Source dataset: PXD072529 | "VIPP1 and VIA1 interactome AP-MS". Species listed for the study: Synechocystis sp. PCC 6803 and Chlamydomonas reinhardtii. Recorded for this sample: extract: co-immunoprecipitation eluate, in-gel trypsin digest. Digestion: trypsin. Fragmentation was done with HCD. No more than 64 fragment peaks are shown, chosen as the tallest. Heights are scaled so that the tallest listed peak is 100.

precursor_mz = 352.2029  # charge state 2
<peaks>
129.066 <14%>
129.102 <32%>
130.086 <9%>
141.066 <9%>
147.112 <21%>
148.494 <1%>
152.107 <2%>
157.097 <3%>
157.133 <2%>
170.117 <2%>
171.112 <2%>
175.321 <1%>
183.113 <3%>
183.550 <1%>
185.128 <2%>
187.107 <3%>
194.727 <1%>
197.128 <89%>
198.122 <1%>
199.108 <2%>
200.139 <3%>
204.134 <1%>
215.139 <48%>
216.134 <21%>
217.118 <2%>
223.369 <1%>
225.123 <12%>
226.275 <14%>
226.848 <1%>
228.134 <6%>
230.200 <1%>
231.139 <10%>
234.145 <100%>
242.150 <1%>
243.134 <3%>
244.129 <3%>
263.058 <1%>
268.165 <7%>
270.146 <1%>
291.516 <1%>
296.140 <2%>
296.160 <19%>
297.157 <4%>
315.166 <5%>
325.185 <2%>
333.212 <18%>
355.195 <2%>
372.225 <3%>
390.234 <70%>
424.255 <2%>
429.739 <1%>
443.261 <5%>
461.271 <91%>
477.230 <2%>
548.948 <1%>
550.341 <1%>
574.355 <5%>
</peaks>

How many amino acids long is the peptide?
7 amino acid residues.

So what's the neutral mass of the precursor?
In daltons, 702.391, from (m/z − 1.00728) × 2.

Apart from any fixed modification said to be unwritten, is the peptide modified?
No, none to report.

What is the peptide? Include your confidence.
ELAGVSK (confidence 0.99)

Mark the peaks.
{"129.066": "internal AG", "129.102": "y1-H2O", "130.086": "y1-NH3", "147.112": "y1", "157.097": "internal GV", "157.133": "internal LA-CO", "185.128": "internal LA", "187.107": "y4-NH3^2+", "215.139": "a2", "216.134": "y2-H2O", "217.118": "y2-NH3", "225.123": "b2-H2O", "228.134": "internal AGV", "231.139": "y5^2+", "234.145": "y2", "242.150": "internal LAG", "243.134": "b2", "244.129": "internal GVS", "296.160": "b3-H2O", "315.166": "internal AGVS", "333.212": "y3", "372.225": "y4-H2O", "390.234": "y4", "443.261": "y5-H2O", "461.271": "y5", "574.355": "y6"}